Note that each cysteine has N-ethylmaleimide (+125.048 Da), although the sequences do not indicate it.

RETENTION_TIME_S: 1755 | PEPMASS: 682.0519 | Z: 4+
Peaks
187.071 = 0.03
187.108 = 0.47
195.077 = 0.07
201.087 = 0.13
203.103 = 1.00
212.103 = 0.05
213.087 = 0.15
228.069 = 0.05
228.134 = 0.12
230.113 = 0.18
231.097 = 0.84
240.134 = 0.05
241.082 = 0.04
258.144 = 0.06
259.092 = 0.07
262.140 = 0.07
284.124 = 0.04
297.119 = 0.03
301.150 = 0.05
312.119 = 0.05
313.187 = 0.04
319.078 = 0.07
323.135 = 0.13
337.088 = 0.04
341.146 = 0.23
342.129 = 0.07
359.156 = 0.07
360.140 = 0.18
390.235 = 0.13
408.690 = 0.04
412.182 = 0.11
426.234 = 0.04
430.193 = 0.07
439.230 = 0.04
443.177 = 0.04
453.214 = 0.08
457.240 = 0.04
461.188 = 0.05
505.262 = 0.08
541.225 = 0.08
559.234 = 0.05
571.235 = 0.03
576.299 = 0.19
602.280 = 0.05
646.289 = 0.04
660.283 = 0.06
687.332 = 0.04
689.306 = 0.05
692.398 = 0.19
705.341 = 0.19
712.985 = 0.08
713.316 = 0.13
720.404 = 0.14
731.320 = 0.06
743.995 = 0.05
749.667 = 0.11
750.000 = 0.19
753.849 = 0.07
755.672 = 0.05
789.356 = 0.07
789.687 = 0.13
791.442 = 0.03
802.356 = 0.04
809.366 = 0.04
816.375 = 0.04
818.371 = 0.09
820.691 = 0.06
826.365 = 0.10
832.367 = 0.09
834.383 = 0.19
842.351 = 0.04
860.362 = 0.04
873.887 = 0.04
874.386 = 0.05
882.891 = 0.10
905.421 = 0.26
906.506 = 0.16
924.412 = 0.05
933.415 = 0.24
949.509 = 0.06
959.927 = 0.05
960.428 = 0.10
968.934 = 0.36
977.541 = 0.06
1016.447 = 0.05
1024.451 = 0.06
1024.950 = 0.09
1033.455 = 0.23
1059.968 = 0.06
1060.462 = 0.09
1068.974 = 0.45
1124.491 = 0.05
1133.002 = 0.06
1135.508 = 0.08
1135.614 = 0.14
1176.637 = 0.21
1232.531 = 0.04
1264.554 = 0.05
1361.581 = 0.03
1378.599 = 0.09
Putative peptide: TEETQAEATEEKNETEAEEADKDK, very high, 99%
Chemical formula: C108H173N29O53; Calculated monoisotopic mass: 2724.1734 Da; Share of listed intensity explained: 77%; Cleavages seen: 20 of 23; From protein: Uncharacterized protein T28D9.1 (T28D9.1, Q10020); Species: Caenorhabditis elegans
Fragment annotation: 203.103 is a2; 231.097 is b2; 187.108 is y3-NH3²⁺; 1068.974 is y19²⁺; 968.934 is y17²⁺; 905.421 is y8; 933.415 is y16²⁺; 341.146 is int ETQ-H2O; 1033.455 is y18²⁺; 705.341 is y6; 834.383 is y7; 576.299 is y5; 230.113 is int TQ; 360.140 is b3; 213.087 is b2-H2O; 713.316 is y19³⁺ 13C; 201.087 is int AE; 789.687 is y21³⁺ 13C; 390.235 is y3; 960.428 is y17-NH3²⁺; 882.891 is y15²⁺; 832.367 is y22³⁺; 1060.462 is y19-NH3²⁺; 818.371 is y14²⁺; 1024.950 is y18-NH3²⁺; 1378.599 is y12; 712.985 is y19³⁺; 1135.508 is y10; 505.262 is y4; 453.214 is y8²⁺; 430.193 is int ETQA; 789.356 is y21³⁺; 753.849 is y13²⁺; 259.092 is int EE; 342.129 is b3-H2O; 359.156 is int ETQ; 262.140 is y2; 1133.002 is y20²⁺; 1024.451 is y18-H2O²⁺; 1059.968 is y19-H2O²⁺; 731.320 is b13²⁺; 660.283 is b6; 258.144 is int EK; 301.150 is int TQA; 959.927 is y17-H2O²⁺; 1124.491 is y20-NH3²⁺; 755.672 is y20³⁺; 874.386 is y15-NH3²⁺; 689.306 is y18³⁺; 1264.554 is y11; 461.188 is b4; 1016.447 is y9-H2O; 924.412 is y16-H2O²⁺; 212.103 is int TQ-H2O; 240.134 is int EK-H2O; 842.351 is b8-H2O; 816.375 is y7-H2O; 443.177 is b4-H2O; 646.289 is y17³⁺; 809.366 is y14-H2O²⁺; 860.362 is b8; 241.082 is int EE-H2O; 873.887 is y15-H2O²⁺; 408.690 is y7-H2O²⁺; 1232.531 is b22²⁺; 687.332 is y6-H2O; 187.071 is int AD; 571.235 is b5-H2O; 1361.581 is y12-NH3

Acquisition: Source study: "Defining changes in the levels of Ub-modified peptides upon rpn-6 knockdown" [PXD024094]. Sample origin: Caenorhabditis elegans. Study of how proteasome loss changes ubiquitinated peptides in young adult Caenorhabditis elegans. Day-5 adult worms were fed control vector RNAi or rpn-6 RNAi, and diGly-modified peptides were enriched and quantified label-free. Recorded for this sample: material: whole worms; genotype: wild type; time: day 5 of adulthood; extract: diGly (K-ε-GG) peptide enrichment; treatment: vector RNAi (control). The protease used was trypsin. Run on Q Exactive HF, fragmented with HCD.